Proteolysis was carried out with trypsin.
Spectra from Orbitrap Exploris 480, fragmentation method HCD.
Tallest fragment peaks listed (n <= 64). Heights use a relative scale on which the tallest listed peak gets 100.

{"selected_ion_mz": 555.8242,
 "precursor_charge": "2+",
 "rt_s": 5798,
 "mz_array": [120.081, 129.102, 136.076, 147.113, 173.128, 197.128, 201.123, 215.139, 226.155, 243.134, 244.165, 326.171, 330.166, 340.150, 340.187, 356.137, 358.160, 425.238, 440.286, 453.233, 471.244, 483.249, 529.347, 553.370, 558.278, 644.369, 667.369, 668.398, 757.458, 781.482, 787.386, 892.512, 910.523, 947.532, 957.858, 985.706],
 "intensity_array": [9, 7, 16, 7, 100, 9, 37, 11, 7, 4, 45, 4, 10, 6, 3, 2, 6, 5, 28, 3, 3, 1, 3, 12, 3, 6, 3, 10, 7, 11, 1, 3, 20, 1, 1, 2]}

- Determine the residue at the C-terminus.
  Lysine, written K.

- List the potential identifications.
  {"SIEIDIPVPK": 0.99}

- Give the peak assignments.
  129.102	y1-H2O
147.113	y1
173.128	a2
197.128	internal PV
201.123	b2
215.139	internal IE-CO
226.155	y2-H2O
243.134	internal IE
244.165	y2
326.171	internal DIP
330.166	b3
340.150	internal EID-H2O
358.160	internal EID
425.238	b4-H2O
440.286	y4
471.244	internal IEID
553.370	y5
558.278	b5
668.398	y6
781.482	y7
892.512	y8-H2O
910.523	y8

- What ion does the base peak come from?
  At m/z 173.128: a2, corresponding to the first 2 residues (SI), charge 1+, minus CO.

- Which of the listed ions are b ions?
  b2, b3 and b5.